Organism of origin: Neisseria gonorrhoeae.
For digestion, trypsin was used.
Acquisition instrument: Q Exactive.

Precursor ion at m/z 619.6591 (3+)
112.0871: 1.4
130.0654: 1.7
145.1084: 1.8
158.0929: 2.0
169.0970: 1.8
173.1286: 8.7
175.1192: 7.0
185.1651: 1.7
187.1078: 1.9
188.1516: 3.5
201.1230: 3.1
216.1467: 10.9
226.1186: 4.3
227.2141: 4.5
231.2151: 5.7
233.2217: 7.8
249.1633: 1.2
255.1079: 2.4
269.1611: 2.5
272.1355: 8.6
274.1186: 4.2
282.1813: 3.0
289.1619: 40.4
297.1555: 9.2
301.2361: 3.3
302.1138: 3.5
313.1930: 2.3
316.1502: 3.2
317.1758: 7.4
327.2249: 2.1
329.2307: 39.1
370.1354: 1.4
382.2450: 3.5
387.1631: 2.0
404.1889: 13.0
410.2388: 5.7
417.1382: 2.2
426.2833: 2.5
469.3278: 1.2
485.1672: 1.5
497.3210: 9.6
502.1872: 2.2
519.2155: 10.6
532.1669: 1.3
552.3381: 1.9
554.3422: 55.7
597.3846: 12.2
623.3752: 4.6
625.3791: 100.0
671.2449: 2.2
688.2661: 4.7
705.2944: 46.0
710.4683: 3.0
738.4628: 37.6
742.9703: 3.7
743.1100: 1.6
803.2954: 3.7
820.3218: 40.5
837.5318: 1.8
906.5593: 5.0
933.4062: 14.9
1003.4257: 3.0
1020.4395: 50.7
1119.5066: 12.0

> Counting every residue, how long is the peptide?
Length: 16 residues.

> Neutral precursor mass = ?
Computed: 1855.955 Da. Method: (m/z − 1.00728) × 3.

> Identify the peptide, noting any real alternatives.
[iTRAQ4plex]-ALPAGALVSLDWDDNR (prob. 99%)

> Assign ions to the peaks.
  112.0871 imm. R-17
  145.1084 tag ion
  158.0929 y1-17
  169.0970 PA internal
  173.1286 SL-28 internal
  175.1192 y1
  187.1078 VS internal
  188.1516 a1
  201.1230 SL internal
  216.1467 b1
  226.1186 PAG internal
  272.1355 y2-17
  274.1186 DW-28 internal
  282.1813 LPA internal
  289.1619 y2
  297.1555 PAGA internal
  301.2361 a2
  302.1138 DW internal
  316.1502 SLD internal
  329.2307 b2
  387.1631 y3-17
  404.1889 y3
  410.2388 PAGAL internal
  417.1382 DWD internal
  426.2833 b3
  469.3278 a4
  497.3210 b4
  502.1872 y4-17
  519.2155 y4
  532.1669 DWDD internal
  554.3422 b5
  597.3846 a6
  625.3791 b6
  688.2661 y5-17
  705.2944 y5
  710.4683 a7
  738.4628 b7
  803.2954 y6-17
  820.3218 y6
  837.5318 b8
  906.5593 b9-18
  933.4062 y7
  1020.4395 y8
  1119.5066 y9

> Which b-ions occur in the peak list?
b1, b2, b3, b4, b5, b6, b7 and b8.

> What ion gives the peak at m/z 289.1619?
m/z 289.1619 is identified as y2, representing the last 2 residues (NR), charge 1+.